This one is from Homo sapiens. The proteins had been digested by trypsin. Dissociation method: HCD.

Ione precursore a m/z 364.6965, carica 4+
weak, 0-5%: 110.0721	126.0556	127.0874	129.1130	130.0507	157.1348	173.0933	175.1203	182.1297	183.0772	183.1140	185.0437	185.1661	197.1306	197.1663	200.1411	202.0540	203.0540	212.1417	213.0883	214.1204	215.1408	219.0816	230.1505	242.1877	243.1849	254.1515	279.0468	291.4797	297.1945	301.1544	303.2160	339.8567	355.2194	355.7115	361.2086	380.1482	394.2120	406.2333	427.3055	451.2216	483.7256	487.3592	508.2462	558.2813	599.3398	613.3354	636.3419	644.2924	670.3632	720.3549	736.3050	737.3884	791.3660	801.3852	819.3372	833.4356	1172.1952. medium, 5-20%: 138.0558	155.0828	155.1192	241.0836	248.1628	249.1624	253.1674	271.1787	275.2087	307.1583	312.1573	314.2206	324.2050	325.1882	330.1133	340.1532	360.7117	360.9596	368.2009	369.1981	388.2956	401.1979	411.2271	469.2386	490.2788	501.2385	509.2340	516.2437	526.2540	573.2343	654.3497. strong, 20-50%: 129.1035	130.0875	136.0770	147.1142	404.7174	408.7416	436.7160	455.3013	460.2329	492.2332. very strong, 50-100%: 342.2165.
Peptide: KAAALEAM(ox)KDYTK (99%)
Precursor mass error: +8.9 ppm | Explained intensity: 61% | Protein: Stress-induced-phosphoprotein 1 (STIP1, P31948) | Location: 434-446 | Neutral mass: 1454.757 Da
Ions assigned: {"b3-18(2+)": 127.0874, "y1-18": 129.1035, "y1-17": 130.0875, "imm(Y)": 136.0770, "y1": 147.1142, "b2-18": 182.1297, "b2-17": 183.1140, "b2": 200.1411, "internal AAA": 214.1204, "internal AM(ox)": 219.0816, "y2-18": 230.1505, "a3": 243.1849, "y2": 248.1628, "b3-18": 253.1674, "b3-17": 254.1515, "b3": 271.1787, "y7(3+)": 291.4797, "a4": 314.2206, "b4-18": 324.2050, "b4-17": 325.1882, "b4": 342.2165, "y6-64(2+)": 369.1981, "internal DYT": 380.1482, "y6(2+)": 401.1979, "y7-64(2+)": 404.7174, "y3": 411.2271, "a5": 427.3055, "y7(2+)": 436.7160, "b5": 455.3013, "y8-64(2+)": 469.2386, "y8-18(2+)": 492.2332, "y8(2+)": 501.2385, "y4-18": 508.2462, "y4": 526.2540, "y5-18": 636.3419, "y5": 654.3497, "y6-64": 737.3884, "y6": 801.3852}